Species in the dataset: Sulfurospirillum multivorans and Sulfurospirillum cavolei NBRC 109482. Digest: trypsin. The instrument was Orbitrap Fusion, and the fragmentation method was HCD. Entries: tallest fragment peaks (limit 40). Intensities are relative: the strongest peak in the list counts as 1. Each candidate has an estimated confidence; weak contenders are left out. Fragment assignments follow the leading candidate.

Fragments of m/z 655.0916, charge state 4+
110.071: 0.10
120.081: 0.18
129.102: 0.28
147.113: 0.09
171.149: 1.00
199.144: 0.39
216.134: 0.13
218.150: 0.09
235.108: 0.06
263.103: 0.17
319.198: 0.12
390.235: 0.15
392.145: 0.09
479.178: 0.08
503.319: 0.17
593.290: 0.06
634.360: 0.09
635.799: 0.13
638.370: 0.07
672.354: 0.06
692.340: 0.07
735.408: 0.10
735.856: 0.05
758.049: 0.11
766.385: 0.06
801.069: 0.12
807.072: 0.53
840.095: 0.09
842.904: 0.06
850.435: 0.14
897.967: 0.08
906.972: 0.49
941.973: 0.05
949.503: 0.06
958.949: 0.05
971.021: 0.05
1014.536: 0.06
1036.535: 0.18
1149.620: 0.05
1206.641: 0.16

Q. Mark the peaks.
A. 110.071 immonium H, 120.081 immonium F, 129.102 y_1-H2O, 147.113 y_1, 171.149 a_2, 199.144 b_2, 216.134 internal-SK, 218.150 y_2, 235.108 internal-FD-CO, 263.103 internal-FD, 319.198 y_3, 390.235 y_4, 392.145 internal-FDE, 479.178 internal-FDES, 503.319 y_5, 634.360 y_6, 672.354 y_13^2, 735.408 y_7, 758.049 y_22^3, 766.385 y_15^2, 807.072 y_23^3, 840.095 y_24^3, 850.435 y_8, 897.967 y_18-H2O^2, 906.972 y_18^2, 941.973 b_18^2, 949.503 y_9, 971.021 y_19^2, 1014.536 y_20^2, 1036.535 y_10, 1149.620 y_11, 1206.641 y_12

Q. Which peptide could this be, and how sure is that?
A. VVFDESKPAIMGHGLSVDTMLATAK (secure, 99%)

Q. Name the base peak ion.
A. The signal at m/z 171.149 is annotated a_2: the first 2 residues (VV), charge 1+, minus CO.

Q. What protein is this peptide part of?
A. 2-isopropylmalate synthase (leuA, A0A2D3WET8, Sulfurospirillum cavolei), residues 468 to 492 (shared; other genes: 1).